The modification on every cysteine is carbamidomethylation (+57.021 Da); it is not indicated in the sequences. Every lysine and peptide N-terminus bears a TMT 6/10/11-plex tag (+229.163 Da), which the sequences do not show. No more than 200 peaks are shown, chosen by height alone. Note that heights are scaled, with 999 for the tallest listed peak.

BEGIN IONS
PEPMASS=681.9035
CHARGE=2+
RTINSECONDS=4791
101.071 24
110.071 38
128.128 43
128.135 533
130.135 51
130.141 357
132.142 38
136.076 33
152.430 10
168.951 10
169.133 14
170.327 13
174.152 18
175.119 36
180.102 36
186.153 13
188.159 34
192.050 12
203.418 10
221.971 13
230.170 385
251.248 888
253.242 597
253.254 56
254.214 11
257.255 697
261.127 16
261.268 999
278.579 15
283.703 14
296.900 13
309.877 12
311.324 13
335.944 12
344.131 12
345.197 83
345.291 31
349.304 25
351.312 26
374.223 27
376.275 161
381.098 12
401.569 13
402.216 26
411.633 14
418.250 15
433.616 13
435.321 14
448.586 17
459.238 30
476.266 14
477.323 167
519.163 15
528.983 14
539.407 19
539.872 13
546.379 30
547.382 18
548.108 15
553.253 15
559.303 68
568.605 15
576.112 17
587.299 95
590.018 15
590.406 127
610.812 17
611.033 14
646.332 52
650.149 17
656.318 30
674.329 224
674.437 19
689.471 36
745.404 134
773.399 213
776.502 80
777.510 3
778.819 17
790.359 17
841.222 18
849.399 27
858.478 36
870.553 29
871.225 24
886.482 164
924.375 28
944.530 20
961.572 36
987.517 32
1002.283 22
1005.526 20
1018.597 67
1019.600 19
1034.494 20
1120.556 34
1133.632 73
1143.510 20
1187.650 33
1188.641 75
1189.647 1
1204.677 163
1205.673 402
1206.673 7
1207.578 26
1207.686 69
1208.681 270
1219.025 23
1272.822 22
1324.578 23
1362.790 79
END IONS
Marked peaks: 376.275 y1+, 477.323 y2+, 590.406 y3+, 689.471 y4+, 776.502 y5+, 961.572 y7+, 1018.597 y8+, 345.197 b1+, 402.216 b2+, 459.238 b3+, 587.299 b4+, 674.329 b5+, 773.399 b6+, 886.482 b7+, 987.517 b8+, 656.318 b5-H2O+, 374.223 a2+, 559.303 a4+, 646.332 a5+, 745.404 a6+, 1362.790 precursor+, 101.071 Q immonium, 230.170 whole tag, 128.128 reporter ion, 128.135 reporter ion, 130.135 reporter ion, 130.141 reporter ion, 777.510 y5+ 13C, 1019.600 y8+ 13C
Best match: DGGQSVLTK
Estimated confidence: 99%
Modifications: only the fixed ones
Elemental formula: C53[13C]8H105N13[15N]2O19
Precursor mass error: +0.3 ppm
Share of listed intensity explained: 37%
Protein match: COP9 signalosome complex subunit 1 (MGAL_10B073599, A0A8B6DNR4)
Location: 245-253
Taxon: Mytilus galloprovincialis
Observed mass: 1361.792 Da

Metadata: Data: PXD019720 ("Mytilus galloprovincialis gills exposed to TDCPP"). Source species: Mytilus galloprovincialis. The sample: run type: fraction series; material: gills; mixed conditions: control, solvent control (acetone) and TDCPP 10 µg/L at 7 and 28 days; extract: high pH reversed-phase peptide fraction; fraction: fraction 4. enzyme=trypsin. Measured on LTQ Orbitrap Elite.